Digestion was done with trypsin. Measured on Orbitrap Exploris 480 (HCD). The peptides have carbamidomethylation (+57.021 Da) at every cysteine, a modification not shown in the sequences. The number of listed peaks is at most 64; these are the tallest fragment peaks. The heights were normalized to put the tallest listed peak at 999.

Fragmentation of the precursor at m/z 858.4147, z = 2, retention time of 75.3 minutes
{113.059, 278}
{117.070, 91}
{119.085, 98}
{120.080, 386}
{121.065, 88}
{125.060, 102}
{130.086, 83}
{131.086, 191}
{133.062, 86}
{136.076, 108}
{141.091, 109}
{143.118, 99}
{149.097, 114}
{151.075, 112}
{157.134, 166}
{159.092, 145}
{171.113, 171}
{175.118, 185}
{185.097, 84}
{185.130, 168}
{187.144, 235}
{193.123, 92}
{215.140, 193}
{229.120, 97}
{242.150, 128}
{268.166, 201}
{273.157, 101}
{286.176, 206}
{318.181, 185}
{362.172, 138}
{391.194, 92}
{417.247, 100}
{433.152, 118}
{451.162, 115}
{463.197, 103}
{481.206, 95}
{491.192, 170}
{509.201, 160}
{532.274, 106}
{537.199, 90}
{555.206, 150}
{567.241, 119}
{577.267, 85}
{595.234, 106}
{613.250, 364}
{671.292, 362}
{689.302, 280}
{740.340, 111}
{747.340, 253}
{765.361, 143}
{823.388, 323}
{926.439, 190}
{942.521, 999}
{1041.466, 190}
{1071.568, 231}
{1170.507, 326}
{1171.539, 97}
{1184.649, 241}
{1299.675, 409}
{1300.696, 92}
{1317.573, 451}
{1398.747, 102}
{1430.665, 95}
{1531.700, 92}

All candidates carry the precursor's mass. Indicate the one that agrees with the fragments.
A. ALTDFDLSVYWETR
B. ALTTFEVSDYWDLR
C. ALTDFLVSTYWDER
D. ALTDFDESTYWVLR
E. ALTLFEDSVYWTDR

ALTLFEDSVYWTDR (E). Matched b and y ions: 5 for A, 5 for B, 5 for C, 5 for D and 12 for E.

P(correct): 0.99
Assigned peaks:
m/z 175.118: y1
m/z 391.194: y3
m/z 577.267: y4
m/z 740.340: y5
m/z 926.439: y7
m/z 1041.466: y8
m/z 1170.507: y9
m/z 1317.573: y10
m/z 1430.665: y11
m/z 1531.700: y12
m/z 185.130: b2
m/z 286.176: b3
m/z 268.166: b3-H2O
m/z 157.134: a2
m/z 120.080: Imm-F
m/z 136.076: Imm-Y
m/z 159.092: Imm-W